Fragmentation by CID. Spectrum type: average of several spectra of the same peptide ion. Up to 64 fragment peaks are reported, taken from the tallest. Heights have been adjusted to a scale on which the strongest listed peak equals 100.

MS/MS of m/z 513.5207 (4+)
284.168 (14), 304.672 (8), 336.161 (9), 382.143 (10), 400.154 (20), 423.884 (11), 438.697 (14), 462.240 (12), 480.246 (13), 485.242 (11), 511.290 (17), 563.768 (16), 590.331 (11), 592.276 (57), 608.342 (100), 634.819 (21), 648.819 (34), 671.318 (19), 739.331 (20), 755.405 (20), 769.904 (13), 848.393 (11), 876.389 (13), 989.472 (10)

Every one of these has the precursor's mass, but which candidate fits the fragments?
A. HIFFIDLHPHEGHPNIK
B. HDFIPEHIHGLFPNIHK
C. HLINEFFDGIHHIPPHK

B
Match counts for b and y ions: 2 for A, 14 for B and 1 for C.

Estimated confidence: 99%
Annotation: 284.168 [y2] | 304.672 [y5^2] | 382.143 [b3-18] | 400.154 [b3] | 438.697 [b7^2] | 462.240 [int(PNIH)] | 511.290 [y4] | 563.768 [b9^2] | 592.276 [b10^2] | 608.342 [y5] | 648.819 [b11^2] | 671.318 [int(PEHIHG)] | 739.331 [b6] | 755.405 [y6] | 769.904 [y13^2] | 848.393 [a7] | 876.389 [b7] | 989.472 [b8]